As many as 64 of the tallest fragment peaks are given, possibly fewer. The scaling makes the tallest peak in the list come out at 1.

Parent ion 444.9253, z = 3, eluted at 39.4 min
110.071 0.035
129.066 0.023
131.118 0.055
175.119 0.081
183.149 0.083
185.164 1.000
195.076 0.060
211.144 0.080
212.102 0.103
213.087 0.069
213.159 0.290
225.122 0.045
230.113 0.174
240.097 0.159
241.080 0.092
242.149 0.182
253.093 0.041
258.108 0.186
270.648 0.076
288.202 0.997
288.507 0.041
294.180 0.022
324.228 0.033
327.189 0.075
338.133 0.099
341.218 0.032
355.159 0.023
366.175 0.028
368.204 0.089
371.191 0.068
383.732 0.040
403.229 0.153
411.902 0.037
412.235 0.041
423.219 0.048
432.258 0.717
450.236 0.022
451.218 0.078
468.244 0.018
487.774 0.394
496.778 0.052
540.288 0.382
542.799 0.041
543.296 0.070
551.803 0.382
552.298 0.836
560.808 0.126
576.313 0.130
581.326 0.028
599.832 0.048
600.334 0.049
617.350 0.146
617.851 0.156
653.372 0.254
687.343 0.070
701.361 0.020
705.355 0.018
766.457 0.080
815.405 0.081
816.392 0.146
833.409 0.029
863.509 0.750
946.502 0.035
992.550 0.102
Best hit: VLQEPLLHDIR
Estimated confidence: almost certain
Calculated monoisotopic mass: 1331.7561 Da
Neutral mass: 1331.754 Da
Order not shown by the fragments: none
Assignments:
y1: 175.119
y2: 288.202
y3: 403.229
y4: 540.288
y4++: 270.648
y5: 653.372
y5++: 327.189
y6: 766.457
y6++: 383.732
y7: 863.509
y7++: 432.258
y8: 992.550
y8++: 496.778
y9++: 560.808
y10++: 617.350
y10+++: 411.902
b2: 213.159
b3: 341.218
y8-H2O++: 487.774
y9-H2O++: 551.803
y9-NH3++: 552.298
a2: 185.164
int PL-CO: 183.149
int PL: 211.144
int QE-CO: 230.113
int QE-H2O: 240.097
int LQ: 242.149
int HD: 253.093
int QE: 258.108
int PLL: 324.228
int QEP: 355.159
int LHD: 366.175
int LQE: 371.191
int LQEP: 468.244
int PLLHD: 576.313
Imm-H: 110.071
y10+++ M+1: 412.235
y10++ M+1: 617.851

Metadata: Recorded for this sample: run type: standard. The method of fragmentation was HCD. Material: synthetic peptides.